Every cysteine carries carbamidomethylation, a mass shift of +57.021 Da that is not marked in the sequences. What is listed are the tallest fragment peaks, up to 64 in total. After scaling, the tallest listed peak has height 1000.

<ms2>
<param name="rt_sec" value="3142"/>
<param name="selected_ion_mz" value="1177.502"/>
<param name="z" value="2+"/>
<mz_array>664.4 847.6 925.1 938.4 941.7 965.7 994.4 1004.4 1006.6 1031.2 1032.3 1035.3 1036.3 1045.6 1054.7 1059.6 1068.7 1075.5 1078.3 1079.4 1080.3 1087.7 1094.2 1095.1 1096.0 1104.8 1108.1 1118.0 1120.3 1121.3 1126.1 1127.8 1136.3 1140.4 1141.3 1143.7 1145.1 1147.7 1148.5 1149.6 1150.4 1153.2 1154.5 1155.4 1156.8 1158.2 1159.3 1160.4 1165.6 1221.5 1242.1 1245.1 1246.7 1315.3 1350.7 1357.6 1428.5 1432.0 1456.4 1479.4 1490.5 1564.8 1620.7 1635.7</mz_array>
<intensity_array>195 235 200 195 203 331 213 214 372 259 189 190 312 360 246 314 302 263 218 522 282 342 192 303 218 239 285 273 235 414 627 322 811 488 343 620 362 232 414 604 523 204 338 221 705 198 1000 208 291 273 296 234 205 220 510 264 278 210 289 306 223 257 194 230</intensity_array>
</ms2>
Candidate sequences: {"AEANSDAMDVENAATEAETGTEK": "probable, 90%"}
Modifications: none; Molecular formula: C92H148N26O44S; Theoretical neutral mass: 2352.9863 Da; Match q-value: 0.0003; Neutral mass: 2352.989 Da; Order taken from the database: A1-S5, D6-M8, D9-V10, N12-A13, E16-A17, E18-K23
Fragment ions: 664.4 = y6, 941.7 = y18^2, 965.7 = y9, 1004.4 = b10, 1036.3 = y10, 1221.5 = y12, 1350.7 = y13, 1490.5 = b15, 1564.8 = y15

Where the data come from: Enzyme: trypsin. Fragmentation was carried out by CID. MS2 resolution: low (0.5 m/z tolerance).